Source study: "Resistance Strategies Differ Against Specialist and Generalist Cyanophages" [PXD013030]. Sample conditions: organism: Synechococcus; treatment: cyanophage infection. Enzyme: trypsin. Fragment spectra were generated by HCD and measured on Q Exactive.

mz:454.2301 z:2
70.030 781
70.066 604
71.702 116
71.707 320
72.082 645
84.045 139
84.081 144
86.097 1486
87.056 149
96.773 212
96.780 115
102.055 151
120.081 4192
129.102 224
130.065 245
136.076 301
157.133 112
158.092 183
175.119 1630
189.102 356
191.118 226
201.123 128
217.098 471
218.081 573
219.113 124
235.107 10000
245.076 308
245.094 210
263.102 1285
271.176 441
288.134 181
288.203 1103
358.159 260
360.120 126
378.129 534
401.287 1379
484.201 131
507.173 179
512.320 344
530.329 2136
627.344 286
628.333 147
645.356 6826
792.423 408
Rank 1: N[Deamidated]FDELLR
Match confidence: tentative
Competing matches: N[Deamidated]FDEILR [speculative]
Observed mass: 906.446 Da
Peaks accounted for, assuming the first:
| m/z | ion |
|---|---|
| 175.119 | y1 |
| 288.203 | y2 |
| 401.287 | y3 |
| 530.329 | y4 |
| 645.356 | y5 |
| 792.423 | y6 |
| 263.102 | b2 |
| 378.129 | b3 |
| 507.173 | b4 |
| 158.092 | y1-NH3 |
| 271.176 | y2-NH3 |
| 512.320 | y4-H2O |
| 627.344 | y5-H2O |
| 628.333 | y5-NH3 |
| 245.094 | b2-H2O |
| 360.120 | b3-H2O |
| 235.107 | a2 |
| 245.076 | DE internal |
| 358.159 | DEL internal |
| 84.045 | E-H2O immonium |
| 86.097 | L/I immonium |
| 102.055 | E immonium |
| 120.081 | F immonium |